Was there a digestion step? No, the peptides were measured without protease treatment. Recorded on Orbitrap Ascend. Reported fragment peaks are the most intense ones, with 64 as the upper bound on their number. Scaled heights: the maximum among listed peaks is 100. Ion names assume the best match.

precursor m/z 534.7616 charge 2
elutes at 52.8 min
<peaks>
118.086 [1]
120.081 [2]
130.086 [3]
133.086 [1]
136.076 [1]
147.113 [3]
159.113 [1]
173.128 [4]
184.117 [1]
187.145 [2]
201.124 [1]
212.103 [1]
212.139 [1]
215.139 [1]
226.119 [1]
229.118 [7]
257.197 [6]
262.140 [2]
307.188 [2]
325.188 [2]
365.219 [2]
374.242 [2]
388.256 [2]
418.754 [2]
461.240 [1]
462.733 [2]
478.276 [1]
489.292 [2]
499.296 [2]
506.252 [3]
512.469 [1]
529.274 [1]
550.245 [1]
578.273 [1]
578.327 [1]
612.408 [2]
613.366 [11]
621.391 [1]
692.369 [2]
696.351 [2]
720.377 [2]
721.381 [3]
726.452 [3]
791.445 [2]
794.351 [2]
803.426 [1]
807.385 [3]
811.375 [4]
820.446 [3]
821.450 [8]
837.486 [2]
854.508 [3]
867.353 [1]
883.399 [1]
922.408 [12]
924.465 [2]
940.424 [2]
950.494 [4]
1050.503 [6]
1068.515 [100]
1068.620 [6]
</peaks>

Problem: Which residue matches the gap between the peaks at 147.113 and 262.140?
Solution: A residue mass of 115.027, that of aspartate (D), matches the observed gap of 115.027.

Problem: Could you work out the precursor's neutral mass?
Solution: Result 1067.509 Da; calc: (m/z − 1.00728) × 2.

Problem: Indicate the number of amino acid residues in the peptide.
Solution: Residues: 9.

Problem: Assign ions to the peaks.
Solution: y1 +K 147.113; y2 +D 262.140; y5 +RMF 696.351; y6 +D 811.375; y7 +I 924.465; y7++ 462.733; y8++ +S 506.252; b5 529.274; b7 +MF 807.385; b8 +D 922.408; y1-NH3 130.086; y6-NH3 794.351; precursor 1068.515; immonium F 120.081

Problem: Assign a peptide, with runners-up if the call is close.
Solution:
  GSIDRMFDK - 0.99

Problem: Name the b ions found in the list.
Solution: b5, b7 and b8.

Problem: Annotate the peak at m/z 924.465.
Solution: Assignment for m/z 924.465: y7, i.e. the last 7 residues (IDRMFDK), charge 1+.

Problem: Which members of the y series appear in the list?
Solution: y1, y2, y5, y6, y7 and y8.